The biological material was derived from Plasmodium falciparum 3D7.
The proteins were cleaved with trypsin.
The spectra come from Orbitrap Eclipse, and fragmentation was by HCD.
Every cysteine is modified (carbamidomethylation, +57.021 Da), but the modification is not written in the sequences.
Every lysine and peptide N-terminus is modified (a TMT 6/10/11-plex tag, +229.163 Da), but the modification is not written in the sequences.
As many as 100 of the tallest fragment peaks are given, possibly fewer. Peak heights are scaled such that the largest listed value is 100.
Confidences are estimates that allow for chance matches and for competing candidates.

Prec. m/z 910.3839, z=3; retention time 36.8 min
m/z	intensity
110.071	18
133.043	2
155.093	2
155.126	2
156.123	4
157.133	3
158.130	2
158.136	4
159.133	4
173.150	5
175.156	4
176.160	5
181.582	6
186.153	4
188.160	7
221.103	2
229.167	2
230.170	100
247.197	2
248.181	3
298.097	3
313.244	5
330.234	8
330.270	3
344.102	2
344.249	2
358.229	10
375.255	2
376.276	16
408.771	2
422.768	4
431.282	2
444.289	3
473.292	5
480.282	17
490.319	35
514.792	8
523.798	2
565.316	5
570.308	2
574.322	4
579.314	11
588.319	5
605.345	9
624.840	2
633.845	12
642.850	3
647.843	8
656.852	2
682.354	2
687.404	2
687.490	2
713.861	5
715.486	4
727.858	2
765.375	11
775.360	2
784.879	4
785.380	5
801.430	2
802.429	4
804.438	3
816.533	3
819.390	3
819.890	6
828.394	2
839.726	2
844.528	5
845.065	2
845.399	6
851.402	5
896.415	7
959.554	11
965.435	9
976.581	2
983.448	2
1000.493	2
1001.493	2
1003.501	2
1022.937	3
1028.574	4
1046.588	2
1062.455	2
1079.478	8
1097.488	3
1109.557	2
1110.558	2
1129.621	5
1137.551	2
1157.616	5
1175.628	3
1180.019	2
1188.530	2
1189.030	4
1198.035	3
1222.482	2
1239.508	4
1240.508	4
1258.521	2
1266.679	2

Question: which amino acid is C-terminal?
Residue: lysine (K).

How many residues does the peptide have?
Length: 15 residues.

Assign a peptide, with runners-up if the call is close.
QKEDS(ph)EHCNS(ph)MCDNK 0.99

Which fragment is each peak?
H immonium = 110.071; C(cam) immonium = 133.043; cleaved tag = 230.170; internal HC = 298.097; a1 = 330.234; b1 = 358.229; y1 = 376.276; b3²⁺ = 422.768; y2-NH3 = 473.292; b4²⁺ = 480.282; y2 = 490.319; b5-H3PO4²⁺ = 514.792; b6-H3PO4²⁺ = 579.314; y3-NH3 = 588.319; y3 = 605.345; b7-H3PO4²⁺ = 647.843; a2 = 687.490; b2 = 715.486; b8-H3PO4²⁺ = 727.858; y4 = 765.375; b9-H3PO4²⁺ = 784.879; b9-H3PO4²⁺+i = 785.380; a3 = 816.533; b3 = 844.528; y5 = 896.415; b4 = 959.554; y6-H3PO4 = 965.435; b5-H3PO4 = 1028.574; y7-H3PO4 = 1079.478; b6-H3PO4 = 1157.616; y8-H3PO4 = 1239.508; y8-H3PO4+i = 1240.508

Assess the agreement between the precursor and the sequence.
The theoretical m/z is 910.3840, which gives an error of -0.1 ppm.

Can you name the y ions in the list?
y1, y2, y3, y4 and y5.